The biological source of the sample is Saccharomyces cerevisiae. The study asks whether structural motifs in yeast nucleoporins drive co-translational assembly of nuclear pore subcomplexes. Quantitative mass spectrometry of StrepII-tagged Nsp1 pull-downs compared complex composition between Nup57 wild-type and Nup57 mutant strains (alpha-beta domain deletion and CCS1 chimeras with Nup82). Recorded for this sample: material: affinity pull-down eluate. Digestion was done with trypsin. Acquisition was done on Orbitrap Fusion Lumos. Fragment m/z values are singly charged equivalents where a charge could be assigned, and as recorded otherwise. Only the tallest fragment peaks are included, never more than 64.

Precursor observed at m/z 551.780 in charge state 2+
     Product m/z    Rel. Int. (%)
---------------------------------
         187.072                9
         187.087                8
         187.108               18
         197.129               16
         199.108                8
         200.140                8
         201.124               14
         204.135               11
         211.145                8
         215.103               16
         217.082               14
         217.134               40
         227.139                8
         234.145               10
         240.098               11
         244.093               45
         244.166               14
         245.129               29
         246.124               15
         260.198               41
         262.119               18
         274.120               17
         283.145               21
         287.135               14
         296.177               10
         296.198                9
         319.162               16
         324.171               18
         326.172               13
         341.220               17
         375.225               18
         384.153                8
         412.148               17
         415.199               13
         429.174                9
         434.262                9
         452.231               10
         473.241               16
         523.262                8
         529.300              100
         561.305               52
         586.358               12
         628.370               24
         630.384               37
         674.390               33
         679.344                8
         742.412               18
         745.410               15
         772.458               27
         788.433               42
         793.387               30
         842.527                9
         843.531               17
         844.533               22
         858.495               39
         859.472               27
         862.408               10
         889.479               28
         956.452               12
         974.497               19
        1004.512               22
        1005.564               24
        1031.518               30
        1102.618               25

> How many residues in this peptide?
Residue count: 10.

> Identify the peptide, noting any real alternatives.
1. AGDANIWDLK | 99%

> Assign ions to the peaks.
260.20 is y2, 375.23 is y3, 561.31 is y4, 674.39 is y5, 788.43 is y6, 859.47 is y7, 974.50 is y8, 1031.52 is y9, 244.09 is b3, 429.17 is b5, 956.45 is b9, 412.15 is b5-NH3, 415.20 is IWD internal

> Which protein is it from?
tRNA (guanosine(18)-2'-O)-methyltransferase (TRM3, Q07527), residues 1178 to 1187.

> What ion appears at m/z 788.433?
m/z 788.433 is due to y6, that is, the last 6 residues (NIWDLK), charge 1+.